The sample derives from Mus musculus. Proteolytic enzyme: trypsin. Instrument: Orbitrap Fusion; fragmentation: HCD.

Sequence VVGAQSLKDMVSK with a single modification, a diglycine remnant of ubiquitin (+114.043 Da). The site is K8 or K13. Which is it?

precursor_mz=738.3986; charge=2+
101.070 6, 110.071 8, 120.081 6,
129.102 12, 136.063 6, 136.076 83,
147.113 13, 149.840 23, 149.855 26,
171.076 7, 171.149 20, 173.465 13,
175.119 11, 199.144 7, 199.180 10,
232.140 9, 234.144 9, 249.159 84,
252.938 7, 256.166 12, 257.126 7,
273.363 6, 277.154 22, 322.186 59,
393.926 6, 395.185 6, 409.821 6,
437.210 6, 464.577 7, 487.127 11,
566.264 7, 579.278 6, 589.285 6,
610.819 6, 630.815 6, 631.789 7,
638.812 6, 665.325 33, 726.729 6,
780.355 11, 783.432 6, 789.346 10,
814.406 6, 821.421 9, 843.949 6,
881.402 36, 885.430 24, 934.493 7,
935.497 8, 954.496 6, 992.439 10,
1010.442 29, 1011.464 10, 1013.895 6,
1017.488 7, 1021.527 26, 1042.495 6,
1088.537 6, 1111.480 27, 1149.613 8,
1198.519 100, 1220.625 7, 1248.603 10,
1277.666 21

It is K8, and not K13, that fits y1 at 147.113, y2 at 234.144 and y5 at 579.278. Modification site K8, peptide VVGAQSLK(+114.04)DMVSK.

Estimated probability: 99%
Peak labels: {"Q immonium": 101.07, "y1-H2O": 129.10, "y1": 147.11, "a2": 171.15, "b2": 199.14, "y2": 234.14, "b3": 256.17, "y5": 579.28, "y10^2": 610.82, "y11-NH3^2": 630.82, "y6": 821.42, "y7": 934.49, "y7 iso1": 935.50, "y8": 1021.53, "y9": 1149.61, "y10": 1220.63, "y11": 1277.67}